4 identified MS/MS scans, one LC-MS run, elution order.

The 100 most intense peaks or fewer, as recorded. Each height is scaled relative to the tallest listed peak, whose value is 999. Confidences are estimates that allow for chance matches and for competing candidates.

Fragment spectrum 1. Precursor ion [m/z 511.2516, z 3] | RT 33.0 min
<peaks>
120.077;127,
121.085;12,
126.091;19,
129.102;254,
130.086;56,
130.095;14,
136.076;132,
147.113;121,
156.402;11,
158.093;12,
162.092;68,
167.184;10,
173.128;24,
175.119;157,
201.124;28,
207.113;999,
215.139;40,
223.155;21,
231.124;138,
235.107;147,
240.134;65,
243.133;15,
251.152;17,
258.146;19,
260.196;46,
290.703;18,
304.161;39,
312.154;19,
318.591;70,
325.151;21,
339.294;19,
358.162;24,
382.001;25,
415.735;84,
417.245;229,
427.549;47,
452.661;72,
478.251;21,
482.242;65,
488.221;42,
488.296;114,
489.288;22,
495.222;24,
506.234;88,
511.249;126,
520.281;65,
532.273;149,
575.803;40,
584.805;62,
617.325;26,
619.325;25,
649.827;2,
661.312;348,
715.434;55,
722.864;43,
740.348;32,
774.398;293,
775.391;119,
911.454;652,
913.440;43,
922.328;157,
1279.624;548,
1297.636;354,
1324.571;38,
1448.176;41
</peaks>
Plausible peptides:
#1 SFEEKHLEDLER | secure
Modifications: none | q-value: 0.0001 | From protein: Glideosome-associated protein 45 (GAP45, Q8I5I8) | Measured neutral mass: 1530.733 Da
Peaks accounted for: a2+ = 207.113, y7+ = 911.454, y10-H2O+ = 1279.624, y10+ = 1297.636, y5+ = 661.312, y6+ = 774.398, y3+ = 417.245, y1+ = 175.119, y4+ = 532.273, b2+ = 235.107, precursor+++ = 511.249, int. EK-H2O = 240.134, y11+++ = 482.242, y8++ = 520.281, y9++ = 584.805, int. LE-CO = 215.139, y2+ = 304.161, int. LED = 358.162, int. HLED = 495.222, int. HL-CO = 223.155, int. EK = 258.146, int. HL = 251.152, int. LE = 243.133, y1-NH3+ = 158.093

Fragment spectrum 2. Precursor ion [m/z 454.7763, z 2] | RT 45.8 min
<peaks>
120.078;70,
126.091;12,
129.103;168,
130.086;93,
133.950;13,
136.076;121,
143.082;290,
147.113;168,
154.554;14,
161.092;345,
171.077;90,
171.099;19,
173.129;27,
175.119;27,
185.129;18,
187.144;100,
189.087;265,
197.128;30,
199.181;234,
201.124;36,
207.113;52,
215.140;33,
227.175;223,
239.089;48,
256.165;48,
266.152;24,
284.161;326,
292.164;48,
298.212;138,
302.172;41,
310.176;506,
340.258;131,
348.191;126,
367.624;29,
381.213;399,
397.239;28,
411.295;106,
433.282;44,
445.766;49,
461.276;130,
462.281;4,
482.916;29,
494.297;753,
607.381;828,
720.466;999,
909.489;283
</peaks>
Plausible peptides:
#1 STLILAYK | secure
Modifications: none | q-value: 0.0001 | From protein: Signal peptidase complex subunit 2 (SPC25, Q9NFA0) | Measured neutral mass: 907.538 Da
Peaks accounted for: y6+ = 720.466, y5+ = 607.381, y4+ = 494.297, y2+ = 310.176, y3+ = 381.213, a2+ = 161.092, b3-H2O+ = 284.161, b2+ = 189.087, int. LI-CO = 199.181, int. LI = 227.175, y1+ = 147.113, y1-H2O+ = 129.103, int. ILA = 298.212, int. LIL = 340.258, int. ILAY = 461.276, int. LAY = 348.191, imm. Y = 136.076, int. LILA = 411.295, int. TL-CO = 187.144, y1-NH3+ = 130.086, b2-H2O+ = 171.077, precursor-H2O++ = 445.766, y2-H2O+ = 292.164, b3+ = 302.172, int. TL = 215.140, int. TL-H2O = 197.128, int. LA = 185.129, int. ILAY iso1 = 462.281

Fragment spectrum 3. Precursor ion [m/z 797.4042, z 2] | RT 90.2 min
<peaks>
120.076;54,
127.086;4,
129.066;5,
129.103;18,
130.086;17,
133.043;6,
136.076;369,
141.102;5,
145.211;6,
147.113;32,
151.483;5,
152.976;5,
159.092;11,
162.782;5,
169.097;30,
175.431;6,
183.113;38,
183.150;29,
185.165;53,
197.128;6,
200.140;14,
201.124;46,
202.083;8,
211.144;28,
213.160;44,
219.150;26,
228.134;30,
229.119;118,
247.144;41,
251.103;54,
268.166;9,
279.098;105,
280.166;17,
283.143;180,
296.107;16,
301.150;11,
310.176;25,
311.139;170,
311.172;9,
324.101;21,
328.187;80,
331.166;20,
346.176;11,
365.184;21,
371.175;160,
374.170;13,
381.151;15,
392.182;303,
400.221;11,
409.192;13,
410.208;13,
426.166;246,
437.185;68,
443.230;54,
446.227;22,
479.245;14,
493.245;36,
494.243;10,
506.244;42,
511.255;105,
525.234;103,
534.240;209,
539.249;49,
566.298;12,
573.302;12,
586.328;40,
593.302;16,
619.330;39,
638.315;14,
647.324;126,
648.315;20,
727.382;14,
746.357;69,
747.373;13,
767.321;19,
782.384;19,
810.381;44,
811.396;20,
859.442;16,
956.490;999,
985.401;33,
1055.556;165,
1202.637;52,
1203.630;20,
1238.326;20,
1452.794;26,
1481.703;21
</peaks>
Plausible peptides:
#1 IDYFVPLC[+57.0215]YIYK | secure
Modifications: carbamidomethylation on C8 | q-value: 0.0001 | From protein: Ubiquitin-like domain-containing protein (PF3D7_0819600, Q8IB31) | Measured neutral mass: 1592.794 Da
Peaks accounted for: y7+ = 956.490, imm. Y = 136.076, b3+ = 392.182, int. DYF = 426.166, int. PLC[+57.0215]Y = 534.240, int. YF-CO = 283.143, int. YF = 311.139, y8+ = 1055.556, int. PLC[+57.0215] = 371.175, int. PLC[+57.0215]YI = 647.324, b2+ = 229.119, a4+ = 511.255, int. DY = 279.098, int. DYFV = 525.234, y5+ = 746.357, int. LC[+57.0215]Y = 437.185, int. DY-CO = 251.103, y9+ = 1202.637, b4+ = 539.249, a2+ = 201.124, int. PLC[+57.0215]YIY = 810.381, int. FV = 247.144, y4+ = 586.328, y1+ = 147.113, int. PL-CO = 183.150, int. PL = 211.144, int. FV-CO = 219.150, y2+ = 310.176, int. C[+57.0215]Y = 324.101, y1-H2O+ = 129.103, y1-NH3+ = 130.086, y9-NH3++ = 593.302, int. C[+57.0215]Y-CO = 296.107, y6+ = 859.442, b5+ = 638.315, b3-H2O+ = 374.170, int. YFV = 410.208, int. VP = 197.128, imm. C(cam) = 133.043

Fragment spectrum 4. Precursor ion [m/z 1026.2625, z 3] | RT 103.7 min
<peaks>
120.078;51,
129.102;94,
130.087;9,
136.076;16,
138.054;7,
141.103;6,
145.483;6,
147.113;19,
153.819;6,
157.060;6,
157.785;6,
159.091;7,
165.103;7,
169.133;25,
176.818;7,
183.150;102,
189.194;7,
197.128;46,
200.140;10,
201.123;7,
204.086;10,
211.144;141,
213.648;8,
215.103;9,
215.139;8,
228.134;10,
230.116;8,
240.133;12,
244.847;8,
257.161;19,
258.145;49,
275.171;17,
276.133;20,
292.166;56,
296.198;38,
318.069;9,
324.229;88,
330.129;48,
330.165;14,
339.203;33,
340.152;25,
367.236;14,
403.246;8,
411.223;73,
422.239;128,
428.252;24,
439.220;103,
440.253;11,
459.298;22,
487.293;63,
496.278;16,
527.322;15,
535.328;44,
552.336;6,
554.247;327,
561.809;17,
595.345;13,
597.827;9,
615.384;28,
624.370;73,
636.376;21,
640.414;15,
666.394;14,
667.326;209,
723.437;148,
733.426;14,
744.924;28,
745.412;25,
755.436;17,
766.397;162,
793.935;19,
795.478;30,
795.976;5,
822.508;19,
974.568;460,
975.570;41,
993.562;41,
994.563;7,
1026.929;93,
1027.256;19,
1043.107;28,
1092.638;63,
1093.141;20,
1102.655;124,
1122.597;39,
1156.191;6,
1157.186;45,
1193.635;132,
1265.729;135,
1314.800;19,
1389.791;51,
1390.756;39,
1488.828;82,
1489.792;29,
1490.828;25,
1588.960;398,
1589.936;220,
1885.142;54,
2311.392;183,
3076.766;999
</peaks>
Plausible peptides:
#1 [-17.0265]-QIDVDLVKVEAPVVPLLYKPLQTIFQK | secure
Modifications: cyclisation to pyroglutamate on the N-terminus | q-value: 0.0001 | From protein: Inorganic anion exchanger, inorganic anion antiporter (PF3D7_1471200, Q8IKC7) | Measured neutral mass: 3075.766 Da
Peaks accounted for: precursor+ = 3076.766, y8+ = 974.568, y13+ = 1588.960, b5+ = 554.247, b6+ = 667.326, y20+ = 2311.392, b7+ = 766.397, int. PL = 211.144, y10+ = 1265.729, b11+ = 1193.635, y3+ = 422.239, y9+ = 1102.655, b4+ = 439.220, int. PL-CO = 183.150, y1-H2O+ = 129.102, int. PLL = 324.229, b14+ = 1488.828, y10-H2O++ = 624.370, a4+ = 411.223, int. PLLY = 487.293, int. YK = 292.166, imm. F = 120.078, b13+ = 1389.791, y2-NH3+ = 258.145, int. DVD = 330.129, a2+ = 197.128, b21++ = 1157.186, y4+ = 535.328, b9+ = 993.562, y8+ iso1 = 975.570, b10+ = 1122.597, int. PVV = 296.198, int. PLQ = 339.203, b19-H2O++ = 1043.107, int. PLLYK = 615.384, b14++ = 744.924, b3+ = 340.152, int. KVEA = 428.252, y5+ = 636.376, int. FQ = 276.133, y1+ = 147.113, y2-H2O+ = 257.161, y2+ = 275.171, b10++ = 561.809, imm. Y = 136.076, int. APVV = 367.236, int. PLQT = 440.253, y1-NH3+ = 130.087, int. DV = 215.103, int. TI = 215.139, int. QT = 230.116, b9+ iso1 = 994.563, y20++ = 1156.191

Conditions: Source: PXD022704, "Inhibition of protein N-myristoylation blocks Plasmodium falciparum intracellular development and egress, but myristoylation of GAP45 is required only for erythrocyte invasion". Origin (species): Plasmodium falciparum 3D7. Experimental condition: strain: 3D7; material: schizont-stage parasites (saponin-lysed infected erythrocytes); treatment: vehicle (DMSO); time: 11 hours labelling, 34 to 45 hours post-invasion; medium: RPMI 1640 with Albumax II; extract: YnMyr-labelled proteins, neutravidin enriched. Proteins were cut into peptides with trypsin. These spectra were measured on Q Exactive.